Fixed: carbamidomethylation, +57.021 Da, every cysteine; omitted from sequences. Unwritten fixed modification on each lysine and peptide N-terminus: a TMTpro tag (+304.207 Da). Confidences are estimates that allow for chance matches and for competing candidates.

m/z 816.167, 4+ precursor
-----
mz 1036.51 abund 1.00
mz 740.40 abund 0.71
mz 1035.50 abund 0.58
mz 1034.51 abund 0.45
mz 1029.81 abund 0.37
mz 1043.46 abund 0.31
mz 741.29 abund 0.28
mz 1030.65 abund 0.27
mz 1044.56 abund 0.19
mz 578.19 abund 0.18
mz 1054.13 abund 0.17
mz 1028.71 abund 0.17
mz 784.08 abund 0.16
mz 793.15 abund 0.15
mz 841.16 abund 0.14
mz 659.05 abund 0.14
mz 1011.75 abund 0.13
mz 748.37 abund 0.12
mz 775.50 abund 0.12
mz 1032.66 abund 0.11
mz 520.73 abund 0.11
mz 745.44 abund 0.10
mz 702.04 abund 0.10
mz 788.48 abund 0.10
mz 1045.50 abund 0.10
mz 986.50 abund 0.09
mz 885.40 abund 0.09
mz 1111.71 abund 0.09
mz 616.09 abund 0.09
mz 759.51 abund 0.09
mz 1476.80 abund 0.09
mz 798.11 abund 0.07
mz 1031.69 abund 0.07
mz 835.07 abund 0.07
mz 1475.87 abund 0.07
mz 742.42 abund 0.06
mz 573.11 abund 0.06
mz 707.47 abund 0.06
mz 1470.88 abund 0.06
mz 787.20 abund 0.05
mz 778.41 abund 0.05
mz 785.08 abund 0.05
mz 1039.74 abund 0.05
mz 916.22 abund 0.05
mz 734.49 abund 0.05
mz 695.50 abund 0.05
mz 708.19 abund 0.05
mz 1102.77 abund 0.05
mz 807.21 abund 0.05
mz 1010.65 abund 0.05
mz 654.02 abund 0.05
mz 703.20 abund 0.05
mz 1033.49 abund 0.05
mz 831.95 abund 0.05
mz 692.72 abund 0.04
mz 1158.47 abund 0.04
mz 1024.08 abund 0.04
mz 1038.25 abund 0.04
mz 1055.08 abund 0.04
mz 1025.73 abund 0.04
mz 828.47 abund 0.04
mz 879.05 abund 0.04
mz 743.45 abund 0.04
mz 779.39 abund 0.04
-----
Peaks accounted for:
- 828.47: y(7)
- 885.40: y(8) +G
- 986.50: y(9) +T
- 1043.46: y(10) +G
- 1158.47: y(11) +D
- 1054.13: y(16)++
- 1111.71: y(17)++ +D
- 520.73: b(4)++
- 578.19: b(5)++ +D
- 740.40: b(11)+++
- 759.51: b(12)+++ +G
- 793.15: b(13)+++ +T
- 841.16: b(15)+++ +GS
- 1029.81: b(20)+++
- 1044.56: y(10) isotope
Ranking:
* GMKDDKEEEEDGTGSPQLNNR (very high)
PTMs: only the fixed ones; Chemical formula: C116[13C]21H224N32[15N]6O50S; Matched intensity: 33%; Backbone bonds with an ion: 9 of 20; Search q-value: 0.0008; Precursor neutral mass: 3260.639 Da; Stretches of unproven order: G1-D4, K6-E10, P16-N20

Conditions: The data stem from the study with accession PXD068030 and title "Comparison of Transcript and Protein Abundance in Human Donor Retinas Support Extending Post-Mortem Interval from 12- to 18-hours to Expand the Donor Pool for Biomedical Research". Sample: Homo sapiens. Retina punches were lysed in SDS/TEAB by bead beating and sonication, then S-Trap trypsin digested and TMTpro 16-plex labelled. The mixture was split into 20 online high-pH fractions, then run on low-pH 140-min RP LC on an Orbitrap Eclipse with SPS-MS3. Digested with trypsin. Precursors were fragmented using CID; instrument: Orbitrap Eclipse. Low-resolution MS/MS; allow 0.5 m/z on fragment masses.